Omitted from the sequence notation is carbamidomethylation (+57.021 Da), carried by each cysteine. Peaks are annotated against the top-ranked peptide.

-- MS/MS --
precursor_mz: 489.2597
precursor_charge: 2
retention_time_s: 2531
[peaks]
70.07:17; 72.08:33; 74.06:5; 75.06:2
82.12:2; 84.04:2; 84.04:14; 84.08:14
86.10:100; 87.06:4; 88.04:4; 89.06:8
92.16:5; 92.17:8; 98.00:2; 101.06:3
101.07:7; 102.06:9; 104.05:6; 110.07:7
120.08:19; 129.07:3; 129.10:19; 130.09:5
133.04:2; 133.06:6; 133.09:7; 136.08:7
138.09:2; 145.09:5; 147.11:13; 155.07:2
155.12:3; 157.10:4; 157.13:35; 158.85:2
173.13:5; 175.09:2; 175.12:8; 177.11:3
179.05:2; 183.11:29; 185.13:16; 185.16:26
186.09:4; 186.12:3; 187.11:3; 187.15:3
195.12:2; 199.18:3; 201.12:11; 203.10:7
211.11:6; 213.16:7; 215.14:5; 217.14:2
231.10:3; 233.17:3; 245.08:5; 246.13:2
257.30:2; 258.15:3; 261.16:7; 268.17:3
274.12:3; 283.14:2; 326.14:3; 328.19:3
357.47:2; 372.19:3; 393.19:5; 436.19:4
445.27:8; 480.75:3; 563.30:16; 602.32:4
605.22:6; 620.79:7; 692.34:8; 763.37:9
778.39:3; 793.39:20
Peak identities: {"175.12": "y1", "393.19": "y3", "563.30": "y5", "692.34": "y6", "793.39": "y7", "185.13": "b2", "268.17": "b3-H2O", "157.13": "a2", "480.75": "precursor-NH3^2", "258.15": "internal GLS", "74.06": "imm(T)", "84.04": "imm(E-H2O)", "86.10": "imm(L/I)", "102.06": "imm(E)", "104.05": "imm(M)"}
Assignment: ALTEGLSMR - high, 98%
Mods: none | Formula: C40H72N12O14S | Calculated monoisotopic mass: 976.5012 Da | Share of listed intensity explained: 37% | Cleavages seen: 5 of 8 | Protein: SLIT-ROBO Rho GTPase-activating protein 3 (Srgap3, Q812A2) | Position in protein: 930-938 | Protein's organism: Mus musculus | Stretches of unproven order: A1-L2, G5-L6, S7-M8

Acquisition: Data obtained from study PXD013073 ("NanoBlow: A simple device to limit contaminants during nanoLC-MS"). The biological material was derived from Mus musculus. Conditions of this sample: material: brain tryptic digest; dose: 100 ng peptide injected. Digestion enzyme: trypsin. These are HCD spectra acquired on Q Exactive.